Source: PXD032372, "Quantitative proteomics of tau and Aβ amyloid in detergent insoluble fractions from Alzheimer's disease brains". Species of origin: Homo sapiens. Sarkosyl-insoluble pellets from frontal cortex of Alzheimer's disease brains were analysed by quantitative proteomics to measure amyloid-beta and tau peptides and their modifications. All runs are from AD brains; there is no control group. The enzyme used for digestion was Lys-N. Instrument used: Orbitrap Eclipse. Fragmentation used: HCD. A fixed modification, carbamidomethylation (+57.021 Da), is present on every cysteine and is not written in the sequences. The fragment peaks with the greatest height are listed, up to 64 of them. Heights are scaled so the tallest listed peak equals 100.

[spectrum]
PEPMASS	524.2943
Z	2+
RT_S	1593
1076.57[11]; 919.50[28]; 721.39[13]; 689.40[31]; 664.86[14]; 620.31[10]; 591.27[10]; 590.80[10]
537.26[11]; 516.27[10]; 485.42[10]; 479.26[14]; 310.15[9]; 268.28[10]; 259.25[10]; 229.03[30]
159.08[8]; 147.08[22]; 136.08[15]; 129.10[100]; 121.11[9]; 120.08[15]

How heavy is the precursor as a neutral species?
1046.574 Da, which is the difference m/z − 1.00728 multiplied by 2.

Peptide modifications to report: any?
The answer is no.

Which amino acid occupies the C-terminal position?
Glutamine [Q].

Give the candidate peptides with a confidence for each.
1. KTEPIKGFQ | 99%

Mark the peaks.
689.40 -> y6, 919.50 -> y8, 147.08 -> y1, 120.08 -> imm(F), 479.26 -> y4

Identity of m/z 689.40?
At m/z 689.40 the ion is y6, which denotes the last 6 residues (PIKGFQ), charge 1+.

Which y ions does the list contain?
y1, y4, y6 and y8.

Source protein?
Lipoamide acyltransferase component of branched-chain alpha-keto acid dehydrogenase complex, mitochondrial (DBT, P11182), residues 252 to 260.